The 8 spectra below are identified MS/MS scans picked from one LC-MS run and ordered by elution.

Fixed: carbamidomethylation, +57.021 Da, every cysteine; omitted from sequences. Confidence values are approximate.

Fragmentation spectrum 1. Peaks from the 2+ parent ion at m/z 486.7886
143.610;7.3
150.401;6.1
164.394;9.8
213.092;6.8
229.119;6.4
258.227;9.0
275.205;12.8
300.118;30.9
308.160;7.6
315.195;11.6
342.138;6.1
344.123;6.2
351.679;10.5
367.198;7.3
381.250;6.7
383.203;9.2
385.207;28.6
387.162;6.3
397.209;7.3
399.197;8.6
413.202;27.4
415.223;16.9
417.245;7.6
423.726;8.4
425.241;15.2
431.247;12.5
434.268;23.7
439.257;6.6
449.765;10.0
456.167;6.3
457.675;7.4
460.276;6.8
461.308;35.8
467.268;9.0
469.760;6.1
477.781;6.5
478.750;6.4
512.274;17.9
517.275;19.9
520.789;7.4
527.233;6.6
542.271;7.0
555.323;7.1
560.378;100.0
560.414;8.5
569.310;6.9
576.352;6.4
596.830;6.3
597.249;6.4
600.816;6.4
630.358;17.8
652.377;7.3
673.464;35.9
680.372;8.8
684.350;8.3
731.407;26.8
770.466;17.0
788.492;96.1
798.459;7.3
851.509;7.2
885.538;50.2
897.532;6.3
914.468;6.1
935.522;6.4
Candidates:
* SPDIVSVKK (very strong, 99%)
Ion assignments:
ion	m/z
int(DI)	229.119
y2	275.205
b3	300.118
a4	385.207
b4	413.202
int(PDIV)	425.241
y8-18^2	434.268
y4	461.308
prec-18^2	477.781
b5	512.274
y5	560.378
y6	673.464
b7-18	680.372
y7-18	770.466
y7	788.492
y8	885.538

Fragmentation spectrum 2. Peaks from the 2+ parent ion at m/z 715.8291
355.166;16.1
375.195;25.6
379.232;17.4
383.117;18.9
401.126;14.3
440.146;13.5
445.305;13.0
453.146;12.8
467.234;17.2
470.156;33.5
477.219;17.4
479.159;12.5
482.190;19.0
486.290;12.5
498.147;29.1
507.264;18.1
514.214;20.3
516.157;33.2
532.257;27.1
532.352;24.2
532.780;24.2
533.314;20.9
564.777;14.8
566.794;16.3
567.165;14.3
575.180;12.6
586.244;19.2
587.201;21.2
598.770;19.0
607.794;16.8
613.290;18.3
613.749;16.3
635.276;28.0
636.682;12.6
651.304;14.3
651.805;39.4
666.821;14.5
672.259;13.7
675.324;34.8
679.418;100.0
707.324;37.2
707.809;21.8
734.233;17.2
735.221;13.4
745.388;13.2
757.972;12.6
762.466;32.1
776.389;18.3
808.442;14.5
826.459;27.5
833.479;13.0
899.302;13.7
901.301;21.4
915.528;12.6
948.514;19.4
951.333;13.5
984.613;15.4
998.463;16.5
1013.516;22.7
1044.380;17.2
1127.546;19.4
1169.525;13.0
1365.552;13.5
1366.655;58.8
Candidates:
* ESSDDAM[Oxidation]FSGLKK (very strong, 99%)
Ion assignments:
ion	m/z
b4-18	401.126
y4	445.305
b5-18	516.157
y5	532.352
b6-18	587.201
y11^2	607.794
y12^2	651.304
y6	679.418
prec-17^2	707.324
b7-18	734.233
y7-18	808.442
y7	826.459
b8	899.302
y9-64	948.514
y10	1127.546

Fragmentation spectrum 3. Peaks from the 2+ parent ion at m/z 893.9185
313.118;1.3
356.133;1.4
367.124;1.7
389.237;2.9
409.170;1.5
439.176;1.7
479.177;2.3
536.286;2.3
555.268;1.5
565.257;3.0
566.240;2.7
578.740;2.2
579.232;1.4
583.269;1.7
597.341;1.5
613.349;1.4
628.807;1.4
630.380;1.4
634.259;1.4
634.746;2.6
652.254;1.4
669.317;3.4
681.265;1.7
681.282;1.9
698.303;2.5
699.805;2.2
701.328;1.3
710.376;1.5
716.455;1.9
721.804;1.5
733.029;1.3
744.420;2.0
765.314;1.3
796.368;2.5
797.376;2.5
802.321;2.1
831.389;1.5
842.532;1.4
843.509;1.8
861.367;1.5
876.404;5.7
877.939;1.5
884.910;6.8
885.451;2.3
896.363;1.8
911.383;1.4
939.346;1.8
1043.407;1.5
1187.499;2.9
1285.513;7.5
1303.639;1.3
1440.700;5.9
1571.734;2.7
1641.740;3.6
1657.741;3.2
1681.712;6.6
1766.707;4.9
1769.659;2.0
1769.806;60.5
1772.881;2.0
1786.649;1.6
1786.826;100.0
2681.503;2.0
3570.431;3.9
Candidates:
* QSMHVDEESNQILEK (very strong, 99%)
Ion assignments:
ion	m/z
y3	389.237
a5	555.268
b5-18	565.257
b5-17	566.240
b10^2	579.232
b5	583.269
y5-17	613.349
y5	630.380
b11-18^2	634.259
b11-17^2	634.746
b6-17	681.265
b6	698.303
b12^2	699.805
y6	744.420
prec-18^2	884.910
b8-17	939.346
b9	1043.407
b11	1285.513
y11	1303.639
y12	1440.700
y13	1571.734
y14-17	1641.740
prec	1786.826

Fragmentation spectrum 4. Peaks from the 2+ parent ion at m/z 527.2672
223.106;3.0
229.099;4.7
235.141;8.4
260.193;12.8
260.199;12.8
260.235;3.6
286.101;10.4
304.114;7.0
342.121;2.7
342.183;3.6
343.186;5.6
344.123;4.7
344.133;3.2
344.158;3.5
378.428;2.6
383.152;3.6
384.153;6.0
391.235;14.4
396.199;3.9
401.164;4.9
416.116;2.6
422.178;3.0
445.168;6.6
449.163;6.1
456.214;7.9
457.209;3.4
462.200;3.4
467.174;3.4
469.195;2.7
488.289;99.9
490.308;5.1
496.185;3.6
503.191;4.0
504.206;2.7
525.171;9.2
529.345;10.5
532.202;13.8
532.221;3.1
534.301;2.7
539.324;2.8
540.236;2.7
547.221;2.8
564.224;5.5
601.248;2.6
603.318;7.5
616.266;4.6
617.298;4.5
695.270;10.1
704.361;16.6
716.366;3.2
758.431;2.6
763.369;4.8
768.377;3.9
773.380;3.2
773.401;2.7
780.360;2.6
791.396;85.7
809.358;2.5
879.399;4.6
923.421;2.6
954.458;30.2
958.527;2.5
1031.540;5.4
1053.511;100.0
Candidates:
* VYSTDPMLK (very strong, 99%)
Ion assignments:
ion	m/z
int(PM)	229.099
a2	235.141
y2	260.199
int(STD-18)	286.101
int(STD)	304.114
int(PML)	342.183
y3	391.235
y7^2	396.199
int(STDP)	401.164
int(DPML)	457.209
int(YSTD)	467.174
y4	488.289
y5	603.318
y6	704.361
y7-18	773.380
y7	791.396
y8	954.458

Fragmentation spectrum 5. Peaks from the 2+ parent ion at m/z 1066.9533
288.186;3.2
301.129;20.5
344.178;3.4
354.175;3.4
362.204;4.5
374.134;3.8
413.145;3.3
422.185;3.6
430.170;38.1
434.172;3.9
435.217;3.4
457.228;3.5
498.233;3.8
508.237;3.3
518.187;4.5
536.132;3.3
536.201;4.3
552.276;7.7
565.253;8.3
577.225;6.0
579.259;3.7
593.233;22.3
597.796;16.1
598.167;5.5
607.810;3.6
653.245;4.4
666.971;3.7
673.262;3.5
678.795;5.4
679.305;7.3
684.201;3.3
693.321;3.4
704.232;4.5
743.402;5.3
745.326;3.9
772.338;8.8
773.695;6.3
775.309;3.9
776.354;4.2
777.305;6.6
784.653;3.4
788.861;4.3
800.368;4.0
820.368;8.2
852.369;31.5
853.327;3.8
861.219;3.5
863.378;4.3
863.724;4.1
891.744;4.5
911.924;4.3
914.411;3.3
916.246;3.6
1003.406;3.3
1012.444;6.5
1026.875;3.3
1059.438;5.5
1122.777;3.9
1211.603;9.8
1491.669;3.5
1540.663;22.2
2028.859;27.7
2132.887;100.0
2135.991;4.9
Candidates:
* NWEYPSPQQM[Oxidation]YNAM[Oxidation]WR (very strong, 99%)
Ion assignments:
ion	m/z
b2	301.129
y2-17	344.178
int(PQQ)	354.175
b3-17	413.145
b3	430.170
y3	508.237
y4	579.259
b4	593.233
b5-17	673.262
y10^2	678.795
y5	693.321
b6	777.305
y13-64^2	820.368
y13^2	852.369
y7	1003.406
y12	1540.663
prec	2132.887

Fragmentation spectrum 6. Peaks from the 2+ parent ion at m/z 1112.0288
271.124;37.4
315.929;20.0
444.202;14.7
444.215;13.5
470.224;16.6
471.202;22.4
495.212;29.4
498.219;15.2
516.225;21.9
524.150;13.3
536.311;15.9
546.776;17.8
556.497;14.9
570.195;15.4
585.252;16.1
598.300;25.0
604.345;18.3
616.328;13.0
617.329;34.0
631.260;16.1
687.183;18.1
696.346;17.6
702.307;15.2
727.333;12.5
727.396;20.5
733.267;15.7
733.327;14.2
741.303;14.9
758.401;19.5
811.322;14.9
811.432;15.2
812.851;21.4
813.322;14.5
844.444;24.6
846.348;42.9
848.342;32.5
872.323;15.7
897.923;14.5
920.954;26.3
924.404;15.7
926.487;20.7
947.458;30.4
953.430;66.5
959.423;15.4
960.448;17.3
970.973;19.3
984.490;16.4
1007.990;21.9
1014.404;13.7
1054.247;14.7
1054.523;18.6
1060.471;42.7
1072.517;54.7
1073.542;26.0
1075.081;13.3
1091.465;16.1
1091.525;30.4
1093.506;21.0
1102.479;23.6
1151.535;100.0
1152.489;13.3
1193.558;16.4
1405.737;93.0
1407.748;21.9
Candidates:
* AEDISSNELLPTPEEYPYR (strong, 90%)
Ion assignments:
ion	m/z
b5-18	498.219
b5	516.225
b6-18	585.252
y4	598.300
y5	727.333
b8	846.348
y15^2	897.923
y7	953.430
b9	959.423
b10-18	1054.523
b10	1072.517
y9	1151.535

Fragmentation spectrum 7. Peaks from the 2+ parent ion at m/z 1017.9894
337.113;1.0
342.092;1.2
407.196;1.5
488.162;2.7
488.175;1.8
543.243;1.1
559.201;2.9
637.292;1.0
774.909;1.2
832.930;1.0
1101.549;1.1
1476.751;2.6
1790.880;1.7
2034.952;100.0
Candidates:
* [Acetyl]-SDQDALDTQEKELLEMK (strong, 90%)
Ion assignments:
ion	m/z
y3	407.196
b4	488.162
b5	559.201
y12	1476.751
y15	1790.880
prec	2034.952

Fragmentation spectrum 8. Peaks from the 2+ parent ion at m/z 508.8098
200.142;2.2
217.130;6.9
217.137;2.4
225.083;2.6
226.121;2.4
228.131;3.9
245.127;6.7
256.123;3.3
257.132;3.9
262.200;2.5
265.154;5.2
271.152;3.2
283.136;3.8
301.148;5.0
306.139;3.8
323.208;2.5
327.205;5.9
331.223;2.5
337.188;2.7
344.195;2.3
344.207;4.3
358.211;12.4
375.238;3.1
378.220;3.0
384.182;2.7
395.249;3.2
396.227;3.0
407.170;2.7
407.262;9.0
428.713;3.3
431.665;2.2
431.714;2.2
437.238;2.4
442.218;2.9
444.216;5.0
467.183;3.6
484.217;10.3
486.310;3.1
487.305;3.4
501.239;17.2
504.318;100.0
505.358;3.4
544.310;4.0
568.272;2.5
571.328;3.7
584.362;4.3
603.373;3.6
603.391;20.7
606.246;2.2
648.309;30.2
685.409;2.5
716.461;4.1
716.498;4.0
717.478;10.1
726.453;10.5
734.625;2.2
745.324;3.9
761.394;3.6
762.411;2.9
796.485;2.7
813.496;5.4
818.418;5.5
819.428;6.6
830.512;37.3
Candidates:
* SVNLVPFLK (very strong, 99%)
Ion assignments:
ion	m/z
int(PF-28)	217.130
int(NL)	228.131
int(PF)	245.127
b3-18	283.136
b3	301.148
int(VPF)	344.195
int(PFL)	358.211
b4-18	396.227
y3	407.262
y4	504.318
y5	603.391
y6	716.461
y7-17	813.496
y7	830.512

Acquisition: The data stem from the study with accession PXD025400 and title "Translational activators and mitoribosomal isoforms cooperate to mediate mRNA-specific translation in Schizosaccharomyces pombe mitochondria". Species of origin: Schizosaccharomyces pombe 927. Anti-cMyc immunoprecipitation from mitochondria (Mg2+), short SDS-PAGE migration, Coomassie staining, in-gel trypsin digestion; nanoElute C18 Aurora column 100 min gradient, timsTOF Pro PASEF DDA, m/z 100-1700. Sample details: material: mitochondria; extract: anti-cMyc immunoprecipitate. Proteolysis: trypsin. The data come from timsTOF Pro.